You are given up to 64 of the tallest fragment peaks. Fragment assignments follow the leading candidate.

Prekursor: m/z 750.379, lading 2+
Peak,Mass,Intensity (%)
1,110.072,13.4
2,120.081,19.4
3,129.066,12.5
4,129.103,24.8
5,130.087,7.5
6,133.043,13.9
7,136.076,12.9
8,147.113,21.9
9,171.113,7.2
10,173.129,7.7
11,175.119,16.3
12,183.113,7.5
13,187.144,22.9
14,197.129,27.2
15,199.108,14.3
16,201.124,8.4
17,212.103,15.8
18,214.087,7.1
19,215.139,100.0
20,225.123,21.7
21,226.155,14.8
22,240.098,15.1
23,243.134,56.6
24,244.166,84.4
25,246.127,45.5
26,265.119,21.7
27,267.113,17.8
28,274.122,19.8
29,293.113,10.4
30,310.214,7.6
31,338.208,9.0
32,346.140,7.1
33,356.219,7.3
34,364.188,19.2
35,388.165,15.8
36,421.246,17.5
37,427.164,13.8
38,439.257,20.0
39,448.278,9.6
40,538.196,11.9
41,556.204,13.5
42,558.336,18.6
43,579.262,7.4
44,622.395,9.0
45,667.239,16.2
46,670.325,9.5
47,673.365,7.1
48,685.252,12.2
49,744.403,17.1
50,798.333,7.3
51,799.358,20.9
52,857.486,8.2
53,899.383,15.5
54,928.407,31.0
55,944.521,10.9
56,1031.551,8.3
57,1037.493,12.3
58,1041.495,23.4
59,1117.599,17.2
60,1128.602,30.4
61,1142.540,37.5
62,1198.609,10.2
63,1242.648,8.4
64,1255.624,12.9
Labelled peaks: 175.119 (y1 +R) | 558.336 (y5) | 673.365 (y6 +D) | 744.403 (y7 +A) | 857.486 (y8 +L) | 944.521 (y9 +S) | 1031.551 (y10 +S) | 1128.602 (y11 +P) | 1242.648 (y12 +N) | 364.188 (y7-NH3(2+)) | 240.098 (b2-H2O)
Sequence: EQNPSSLADAALQR 0.90
Modified residues: none
Intensity explained: 14%
Bonds covered: 9 of 13
Observed mass: 1498.743 Da
Order not fixed by the main ion series: E1-Q2, A10-Q13

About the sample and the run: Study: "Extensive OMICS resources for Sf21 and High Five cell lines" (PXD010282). Organisms in this study: Spodoptera frugiperda and Trichoplusia ni. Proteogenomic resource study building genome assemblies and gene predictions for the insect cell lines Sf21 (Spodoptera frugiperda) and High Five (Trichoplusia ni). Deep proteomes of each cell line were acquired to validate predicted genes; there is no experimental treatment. Sample conditions: strain: Sf21; material: cells; extract: tryptic peptides, high pH reversed-phase prefractionated; method: MaxQuant Andromeda peak list, HCD FTMS. Proteolysis: trypsin. Fragment peaks have been charge-reduced to 1+ wherever their charge could be determined.